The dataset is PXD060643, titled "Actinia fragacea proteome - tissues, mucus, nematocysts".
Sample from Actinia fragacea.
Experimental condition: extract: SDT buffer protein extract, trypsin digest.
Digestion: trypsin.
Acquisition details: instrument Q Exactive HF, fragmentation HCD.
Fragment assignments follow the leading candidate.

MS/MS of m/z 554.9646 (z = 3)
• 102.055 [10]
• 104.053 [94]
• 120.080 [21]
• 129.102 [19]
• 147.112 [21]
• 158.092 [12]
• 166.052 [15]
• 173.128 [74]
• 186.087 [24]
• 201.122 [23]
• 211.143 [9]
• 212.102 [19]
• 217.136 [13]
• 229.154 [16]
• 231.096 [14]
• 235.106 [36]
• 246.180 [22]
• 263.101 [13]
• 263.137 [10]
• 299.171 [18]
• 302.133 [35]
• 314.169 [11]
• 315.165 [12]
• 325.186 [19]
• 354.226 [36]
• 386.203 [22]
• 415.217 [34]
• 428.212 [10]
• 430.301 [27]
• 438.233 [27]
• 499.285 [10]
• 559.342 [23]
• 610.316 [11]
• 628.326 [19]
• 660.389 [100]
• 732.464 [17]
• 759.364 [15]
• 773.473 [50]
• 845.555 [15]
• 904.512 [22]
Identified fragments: 102.055: immonium E; 104.053: immonium M; 129.102: y1-H2O; 147.112: y1; 158.092: internal NA-CO; 173.128: a2; 186.087: internal NA; 201.122: b2; 229.154: y2-NH3; 231.096: internal TE; 246.180: y2; 299.171: internal NAI; 302.133: internal TEA; 314.169: internal AIE; 315.165: b3; 386.203: b4; 415.217: internal ITEA; 428.212: internal NAIE; 430.301: y4; 499.285: b5; 559.342: y5; 610.316: b6-H2O; 628.326: b6; 660.389: y6; 759.364: b7; 773.473: y7; 904.512: y8
Leading candidate: TVNAIEMMITEALVK (99%)
Molecular formula: C72H127N17O23S2
Precursor mass error: -0.7 ppm
Intensity explained: 75%
Measured neutral mass: 1661.872 Da
Order not shown by the fragments: T1-V2, A12-L13